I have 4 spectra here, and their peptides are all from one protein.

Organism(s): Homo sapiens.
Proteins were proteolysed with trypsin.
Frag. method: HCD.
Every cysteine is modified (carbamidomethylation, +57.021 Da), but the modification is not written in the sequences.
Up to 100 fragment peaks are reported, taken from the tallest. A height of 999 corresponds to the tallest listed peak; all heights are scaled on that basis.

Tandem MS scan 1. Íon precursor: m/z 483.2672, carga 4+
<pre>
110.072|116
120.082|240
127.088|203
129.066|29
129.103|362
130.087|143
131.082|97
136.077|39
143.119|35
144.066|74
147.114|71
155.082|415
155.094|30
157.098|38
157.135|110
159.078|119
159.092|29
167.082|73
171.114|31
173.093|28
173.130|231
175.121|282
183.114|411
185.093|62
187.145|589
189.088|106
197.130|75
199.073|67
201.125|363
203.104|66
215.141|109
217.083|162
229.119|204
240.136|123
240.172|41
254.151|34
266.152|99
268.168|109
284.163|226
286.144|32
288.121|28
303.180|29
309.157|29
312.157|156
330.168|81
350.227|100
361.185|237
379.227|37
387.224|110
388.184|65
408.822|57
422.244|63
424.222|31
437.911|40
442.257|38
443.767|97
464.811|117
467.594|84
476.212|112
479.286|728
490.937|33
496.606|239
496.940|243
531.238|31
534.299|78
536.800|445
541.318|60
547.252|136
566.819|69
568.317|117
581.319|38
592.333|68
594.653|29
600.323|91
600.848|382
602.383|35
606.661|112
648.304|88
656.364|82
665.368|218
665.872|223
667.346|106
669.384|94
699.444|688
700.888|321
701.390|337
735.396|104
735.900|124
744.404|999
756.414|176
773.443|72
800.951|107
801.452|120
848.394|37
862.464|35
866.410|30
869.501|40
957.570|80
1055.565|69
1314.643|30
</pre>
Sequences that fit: {"LDTLSAEKDALSGAVRQR": 0.99}
Matched peaks: 129.066 -> internal GA; 131.082 -> internal SA-CO; 143.119 -> internal AV-CO; 159.078 -> internal SA; 171.114 -> internal AV; 175.121 -> y1; 187.145 -> internal TL-CO; 189.088 -> internal DT-CO; 197.130 -> internal TL-H2O; 199.073 -> internal DT-H2O; 201.125 -> a2; 215.141 -> internal TL; 217.083 -> internal DT; 229.119 -> b2; 288.121 -> internal SAE; 303.180 -> y2; 312.157 -> b3-H2O; 330.168 -> b3; 387.224 -> y7++; 442.257 -> y3-NH3; 443.767 -> y8++; 467.594 -> y13+++; 479.286 -> y9++; 496.606 -> y14+++; 496.940 -> y14+++ iso1; 534.299 -> y15+++; 536.800 -> y10++; 541.318 -> y4-NH3; 592.333 -> y11-NH3++; 600.848 -> y11++; 656.364 -> y12-H2O++; 665.368 -> y12++; 665.872 -> y12++ iso1; 669.384 -> y6-NH3; 700.888 -> y13++; 701.390 -> y13++ iso1; 735.396 -> y14-H2O++; 735.900 -> y14-H2O++ iso1; 744.404 -> y14++; 756.414 -> y7-NH3; 773.443 -> y7; 800.951 -> y15++; 801.452 -> y15++ iso1; 869.501 -> y8-NH3; 957.570 -> y9; 1055.565 -> y10-NH3

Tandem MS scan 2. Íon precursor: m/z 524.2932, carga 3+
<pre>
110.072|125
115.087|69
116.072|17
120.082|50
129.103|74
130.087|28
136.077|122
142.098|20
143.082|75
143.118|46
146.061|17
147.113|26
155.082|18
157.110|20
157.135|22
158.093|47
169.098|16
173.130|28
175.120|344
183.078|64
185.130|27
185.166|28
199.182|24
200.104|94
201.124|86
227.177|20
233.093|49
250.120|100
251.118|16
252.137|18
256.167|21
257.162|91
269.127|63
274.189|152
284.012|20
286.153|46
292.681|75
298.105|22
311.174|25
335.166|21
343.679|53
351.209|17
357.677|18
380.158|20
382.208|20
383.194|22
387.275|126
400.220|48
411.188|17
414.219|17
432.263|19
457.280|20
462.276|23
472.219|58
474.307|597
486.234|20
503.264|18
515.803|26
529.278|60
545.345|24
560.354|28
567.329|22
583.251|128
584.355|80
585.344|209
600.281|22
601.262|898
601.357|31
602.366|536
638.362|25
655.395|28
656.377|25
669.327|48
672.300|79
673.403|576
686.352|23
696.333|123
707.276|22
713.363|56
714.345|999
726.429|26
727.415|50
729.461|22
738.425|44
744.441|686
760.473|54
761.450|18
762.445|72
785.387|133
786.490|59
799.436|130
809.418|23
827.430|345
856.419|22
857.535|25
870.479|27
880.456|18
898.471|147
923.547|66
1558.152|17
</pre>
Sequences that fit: {"Q(deam)READLLAAQSLVR": 0.99}
Matched peaks: 115.087 -> internal AA-CO; 143.082 -> internal AA; 157.110 -> y1-H2O; 157.135 -> internal LA-CO; 158.093 -> y1-NH3; 173.130 -> internal SL-CO; 175.120 -> y1; 185.130 -> internal LA; 199.182 -> internal LL-CO; 200.104 -> internal AQ; 201.124 -> internal SL; 227.177 -> internal LL; 256.167 -> internal LAA; 257.162 -> y2-NH3; 269.127 -> b2-NH3; 274.189 -> y2; 286.153 -> b2; 292.681 -> y5-H2O++; 357.677 -> b6++; 387.275 -> y3; 400.220 -> internal AQSL; 414.219 -> b7++; 457.280 -> y4-NH3; 472.219 -> internal READ; 474.307 -> y4; 486.234 -> b4; 583.251 -> b5-H2O; 584.355 -> y5-H2O; 585.344 -> y5-NH3; 601.262 -> b5; 602.366 -> y5; 655.395 -> y6-H2O; 656.377 -> y6-NH3; 673.403 -> y6; 686.352 -> a6; 696.333 -> b6-H2O; 714.345 -> b6; 726.429 -> y7-H2O; 727.415 -> y7-NH3; 744.441 -> y7; 799.436 -> a7; 809.418 -> b7-H2O; 827.430 -> b7; 870.479 -> a8; 880.456 -> b8-H2O; 898.471 -> b8

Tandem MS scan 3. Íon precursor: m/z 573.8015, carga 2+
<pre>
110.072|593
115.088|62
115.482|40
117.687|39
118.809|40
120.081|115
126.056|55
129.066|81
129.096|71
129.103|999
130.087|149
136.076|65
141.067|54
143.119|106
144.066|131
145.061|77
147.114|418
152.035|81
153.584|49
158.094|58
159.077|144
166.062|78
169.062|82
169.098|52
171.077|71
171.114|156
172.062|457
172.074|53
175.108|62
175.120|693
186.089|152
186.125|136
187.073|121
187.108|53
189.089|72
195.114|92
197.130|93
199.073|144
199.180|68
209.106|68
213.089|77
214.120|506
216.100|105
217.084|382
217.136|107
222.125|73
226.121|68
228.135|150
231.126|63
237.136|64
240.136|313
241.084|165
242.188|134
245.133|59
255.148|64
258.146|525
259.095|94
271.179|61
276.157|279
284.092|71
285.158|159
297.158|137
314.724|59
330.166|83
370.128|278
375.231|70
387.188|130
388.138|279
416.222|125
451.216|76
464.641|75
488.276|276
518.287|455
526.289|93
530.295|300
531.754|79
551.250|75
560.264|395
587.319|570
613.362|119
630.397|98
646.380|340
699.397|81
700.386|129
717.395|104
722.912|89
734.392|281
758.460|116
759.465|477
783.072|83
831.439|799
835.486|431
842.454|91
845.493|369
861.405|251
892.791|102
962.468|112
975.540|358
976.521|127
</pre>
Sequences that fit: {"(ac)-ESELKLEEK": 0.99}
Matched peaks: 129.103 -> y1-H2O; 130.087 -> y1-NH3; 144.066 -> a1; 147.114 -> y1; 172.062 -> b1; 241.084 -> b2-H2O; 258.146 -> y2-H2O; 259.095 -> b2; 276.157 -> y2; 330.166 -> internal SEL; 370.128 -> b3-H2O; 387.188 -> y3-H2O; 388.138 -> b3; 488.276 -> y8++; 518.287 -> y4; 646.380 -> y5; 759.465 -> y6; 975.540 -> y8

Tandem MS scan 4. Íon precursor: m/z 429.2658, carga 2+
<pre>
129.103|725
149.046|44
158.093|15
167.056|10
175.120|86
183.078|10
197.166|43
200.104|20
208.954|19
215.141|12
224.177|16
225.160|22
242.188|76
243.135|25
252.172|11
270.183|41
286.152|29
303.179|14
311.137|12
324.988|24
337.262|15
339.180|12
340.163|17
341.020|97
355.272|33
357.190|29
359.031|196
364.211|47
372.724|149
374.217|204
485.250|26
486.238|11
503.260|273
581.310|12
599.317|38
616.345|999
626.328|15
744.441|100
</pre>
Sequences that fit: {"IKLEAQR": 0.99}
Matched peaks: 158.093 -> y1-NH3; 175.120 -> y1; 200.104 -> internal AQ; 215.141 -> internal LE-CO; 224.177 -> b2-H2O; 225.160 -> b2-NH3; 242.188 -> b2; 243.135 -> internal LE; 286.152 -> y2-NH3; 303.179 -> y2; 337.262 -> b3-H2O; 355.272 -> b3; 357.190 -> y3-NH3; 364.211 -> y6-NH3++; 372.724 -> y6++; 374.217 -> y3; 485.250 -> y4-H2O; 486.238 -> y4-NH3; 503.260 -> y4; 599.317 -> y5-NH3; 616.345 -> y5; 744.441 -> y6

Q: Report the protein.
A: Huntingtin-interacting protein 1-related protein (HIP1R, O75146).

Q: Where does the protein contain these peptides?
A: IKLEAQR (373-379), ESELKLEEK (502-510), LDTLSAEKDALSGAVRQR (549-566), QREADLLAAQSLVR (565-578).

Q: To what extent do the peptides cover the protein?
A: They cover 4% of the protein, 46 of its 1068 residues.